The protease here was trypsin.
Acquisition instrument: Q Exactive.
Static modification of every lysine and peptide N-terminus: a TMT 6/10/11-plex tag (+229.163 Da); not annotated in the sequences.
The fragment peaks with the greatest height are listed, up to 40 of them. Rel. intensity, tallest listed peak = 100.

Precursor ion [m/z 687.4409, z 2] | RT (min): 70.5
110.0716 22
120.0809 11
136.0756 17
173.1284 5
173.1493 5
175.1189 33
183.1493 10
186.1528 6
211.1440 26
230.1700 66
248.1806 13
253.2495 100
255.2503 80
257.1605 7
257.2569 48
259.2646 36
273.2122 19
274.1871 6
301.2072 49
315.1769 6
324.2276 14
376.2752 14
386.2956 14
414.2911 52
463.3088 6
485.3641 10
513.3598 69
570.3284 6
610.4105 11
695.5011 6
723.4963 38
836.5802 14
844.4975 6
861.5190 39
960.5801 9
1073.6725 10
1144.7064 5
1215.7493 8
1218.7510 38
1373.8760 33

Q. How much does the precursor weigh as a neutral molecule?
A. Result 1372.867 Da; calc: (m/z − 1.00728) × 2.

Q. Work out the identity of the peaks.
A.
- y1, 175.1189
- y2, 274.1871
- y7, 861.5190
- y8, 960.5801
- y9, 1073.6725
- b1, 301.2072
- b2, 414.2911
- b3, 513.3598
- b4, 610.4105
- b5, 723.4963
- b6, 836.5802
- y2-NH3, 257.1605
- y7-NH3, 844.4975
- a1, 273.2122
- a2, 386.2956
- a3, 485.3641
- a5, 695.5011
- p, 1373.8760
- int PL-CO, 183.1493
- int PL, 211.1440
- int PLI, 324.2276
- immonium Y, 136.0756
- whole tag, 230.1700

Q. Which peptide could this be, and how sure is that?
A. ALVPLIYTVR (0.99)

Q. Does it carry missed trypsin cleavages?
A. It has none.

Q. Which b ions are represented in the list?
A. b1, b2, b3, b4, b5 and b6.

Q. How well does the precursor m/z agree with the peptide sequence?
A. Against the calculated m/z of 687.4395, the error is +2.0 ppm.

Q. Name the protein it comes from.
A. DUF7733 domain-containing protein (KIW84_071230, A0A9D4VHQ5, Pisum sativum), residues 155 to 164.